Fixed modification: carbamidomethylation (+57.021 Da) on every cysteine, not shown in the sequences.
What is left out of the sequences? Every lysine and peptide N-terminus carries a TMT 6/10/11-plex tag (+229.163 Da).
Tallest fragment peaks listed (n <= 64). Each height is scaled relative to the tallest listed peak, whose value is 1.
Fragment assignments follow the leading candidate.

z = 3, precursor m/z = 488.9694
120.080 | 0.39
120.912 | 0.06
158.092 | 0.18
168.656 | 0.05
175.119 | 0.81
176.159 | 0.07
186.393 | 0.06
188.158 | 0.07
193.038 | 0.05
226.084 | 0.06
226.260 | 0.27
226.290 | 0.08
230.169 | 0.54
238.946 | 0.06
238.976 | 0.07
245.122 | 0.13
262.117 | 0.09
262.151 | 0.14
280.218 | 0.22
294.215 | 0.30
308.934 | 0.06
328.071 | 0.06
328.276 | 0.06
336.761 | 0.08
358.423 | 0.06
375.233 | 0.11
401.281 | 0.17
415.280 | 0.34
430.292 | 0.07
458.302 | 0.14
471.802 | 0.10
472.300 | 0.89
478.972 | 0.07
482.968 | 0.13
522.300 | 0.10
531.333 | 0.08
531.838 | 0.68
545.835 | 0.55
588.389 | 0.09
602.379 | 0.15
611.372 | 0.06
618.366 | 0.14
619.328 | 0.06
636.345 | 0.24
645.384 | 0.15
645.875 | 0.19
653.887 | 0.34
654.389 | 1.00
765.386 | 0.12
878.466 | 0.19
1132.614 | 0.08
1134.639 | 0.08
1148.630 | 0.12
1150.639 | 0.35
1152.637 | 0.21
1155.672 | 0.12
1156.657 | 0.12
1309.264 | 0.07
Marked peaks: 175.119 -> y1 | 262.151 -> y2 | 375.233 -> y3 | 522.300 -> y4 | 636.345 -> y5 | 765.386 -> y6 | 878.466 -> y7 | 294.215 -> b1(2+) | 415.280 -> b3(2+) | 472.300 -> b4(2+) | 545.835 -> b5(2+) | 602.379 -> b6(2+) | 158.092 -> y1-NH3 | 245.122 -> y2-NH3 | 482.968 -> p-H2O(3+) | 262.117 -> NF internal | 120.080 -> imm. F | 230.169 -> tag ion
Peptide call: KLENFLSR
Estimated confidence: 99%
Modifications: only the fixed ones
Theoretical neutral mass: 1463.8866 Da
Mass error: -0.2 ppm
Intensity explained: 48%
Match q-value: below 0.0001
Species: Homo sapiens
Residues the ladder does not order: none

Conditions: Sampled organism(s): Homo sapiens. Cell pellets lysed in SDT buffer, FASP trypsin digestion, TMT 6-plex labelling, high-pH reverse-phase fractionation, nanoLC C18 separation, Orbitrap data-dependent top10 HCD acquisition in positive mode. Sample conditions: strain: SaOS-2; material: osteosarcoma cells; tmt mix: MST4 overexpression and empty vector control, three replicates each. The enzyme used for digestion was trypsin. Mass spectrometer Orbitrap Fusion, fragmentation HCD.